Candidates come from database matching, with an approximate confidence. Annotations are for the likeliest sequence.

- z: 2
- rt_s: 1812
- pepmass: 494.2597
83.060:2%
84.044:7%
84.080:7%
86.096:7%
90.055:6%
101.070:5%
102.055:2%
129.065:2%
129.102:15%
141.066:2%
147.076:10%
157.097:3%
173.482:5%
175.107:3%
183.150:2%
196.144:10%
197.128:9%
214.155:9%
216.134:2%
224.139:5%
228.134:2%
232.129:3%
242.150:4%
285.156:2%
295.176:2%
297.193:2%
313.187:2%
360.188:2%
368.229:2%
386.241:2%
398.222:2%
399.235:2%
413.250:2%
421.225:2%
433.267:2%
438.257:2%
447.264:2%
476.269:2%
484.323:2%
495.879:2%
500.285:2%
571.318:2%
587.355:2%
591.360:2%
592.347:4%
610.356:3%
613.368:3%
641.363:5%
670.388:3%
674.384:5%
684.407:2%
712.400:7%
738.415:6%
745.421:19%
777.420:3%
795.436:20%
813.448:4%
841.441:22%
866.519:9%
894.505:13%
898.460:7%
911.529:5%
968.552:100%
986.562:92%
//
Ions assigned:
90.06 y1
147.08 y2
641.36 b5
712.40 b6
841.44 b7
421.23 b7^2
898.46 b8
129.07 y2-H2O
613.37 a5
684.41 a6
813.45 a7
84.04 imm(E-H2O)
86.10 imm(L/I)
102.06 imm(E)
Proposed sequence: LLREEAEGA (prob. 0.90)
Elemental formula: C41H70N12O16 | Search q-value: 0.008 | Protein: E3 ubiquitin-protein ligase TRIM35 (TRIM35, Q9UPQ4) | Protein positions: 82-90 | Measured neutral mass: 986.505 Da | Stretches of unproven order: L1-E5
Looks chimeric with: QLASKVQGVG (2+), giving y2 175.11, y3 232.13, b2 242.15, b3 313.19, y4 360.19, y6 587.36, y7 674.38, y8 745.42, b9 911.53

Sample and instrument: Derived from Homo sapiens. The sample: run type: fraction series; strain: SK-N-MC expressing HLA-A*02:01; material: cells; health: Ewing sarcoma; treatment: untreated; extract: HLA class I peptides (bb7.2 immunoprecipitation); fraction: 10. A protease was not used on the sample before the peptides were measured. Mass spectrometer used: Orbitrap Fusion.